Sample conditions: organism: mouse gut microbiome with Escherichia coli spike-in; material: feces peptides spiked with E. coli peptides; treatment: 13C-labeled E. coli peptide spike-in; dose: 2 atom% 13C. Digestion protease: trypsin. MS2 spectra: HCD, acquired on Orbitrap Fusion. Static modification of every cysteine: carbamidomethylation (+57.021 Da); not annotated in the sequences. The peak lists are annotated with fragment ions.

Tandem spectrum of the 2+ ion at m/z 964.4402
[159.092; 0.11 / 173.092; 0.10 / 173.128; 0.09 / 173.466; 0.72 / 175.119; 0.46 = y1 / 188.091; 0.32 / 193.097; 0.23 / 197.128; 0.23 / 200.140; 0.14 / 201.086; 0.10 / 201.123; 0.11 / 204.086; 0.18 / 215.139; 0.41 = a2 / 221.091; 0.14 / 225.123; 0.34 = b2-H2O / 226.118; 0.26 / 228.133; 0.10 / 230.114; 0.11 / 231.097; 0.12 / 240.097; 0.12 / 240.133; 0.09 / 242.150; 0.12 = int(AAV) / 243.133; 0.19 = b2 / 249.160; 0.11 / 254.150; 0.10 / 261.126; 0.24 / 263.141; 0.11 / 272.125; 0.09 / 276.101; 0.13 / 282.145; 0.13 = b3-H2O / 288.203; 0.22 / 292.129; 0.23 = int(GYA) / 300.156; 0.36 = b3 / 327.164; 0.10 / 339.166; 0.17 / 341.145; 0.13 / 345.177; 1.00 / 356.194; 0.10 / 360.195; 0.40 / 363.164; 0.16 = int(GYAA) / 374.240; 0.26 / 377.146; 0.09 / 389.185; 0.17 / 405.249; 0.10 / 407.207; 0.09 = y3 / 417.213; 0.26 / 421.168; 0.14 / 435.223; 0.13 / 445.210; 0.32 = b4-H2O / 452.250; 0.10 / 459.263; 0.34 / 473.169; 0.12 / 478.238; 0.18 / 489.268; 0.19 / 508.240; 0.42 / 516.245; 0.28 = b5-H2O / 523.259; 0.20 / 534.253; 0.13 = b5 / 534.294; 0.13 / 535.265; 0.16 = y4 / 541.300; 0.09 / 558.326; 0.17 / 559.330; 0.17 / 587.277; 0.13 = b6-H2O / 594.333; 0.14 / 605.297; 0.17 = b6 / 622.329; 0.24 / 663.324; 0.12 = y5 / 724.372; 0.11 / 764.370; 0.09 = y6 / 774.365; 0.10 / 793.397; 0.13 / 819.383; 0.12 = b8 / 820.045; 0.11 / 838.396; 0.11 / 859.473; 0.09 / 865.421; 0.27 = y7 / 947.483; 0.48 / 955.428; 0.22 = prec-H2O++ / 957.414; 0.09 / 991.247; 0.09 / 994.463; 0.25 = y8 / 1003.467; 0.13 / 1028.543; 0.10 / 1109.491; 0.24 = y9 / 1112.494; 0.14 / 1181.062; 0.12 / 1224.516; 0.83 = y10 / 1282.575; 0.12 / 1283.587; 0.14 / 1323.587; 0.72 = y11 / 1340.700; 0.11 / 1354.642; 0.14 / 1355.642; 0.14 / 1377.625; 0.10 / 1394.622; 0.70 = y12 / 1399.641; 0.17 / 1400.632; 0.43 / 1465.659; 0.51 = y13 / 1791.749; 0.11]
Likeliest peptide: ELGYAAVDDETTQQTMR, 99%
Chemical formula: C79H126N22O32S
Calculated monoisotopic mass: 1926.8629 Da
Mass error: +1.5 ppm
Explained intensity: 37%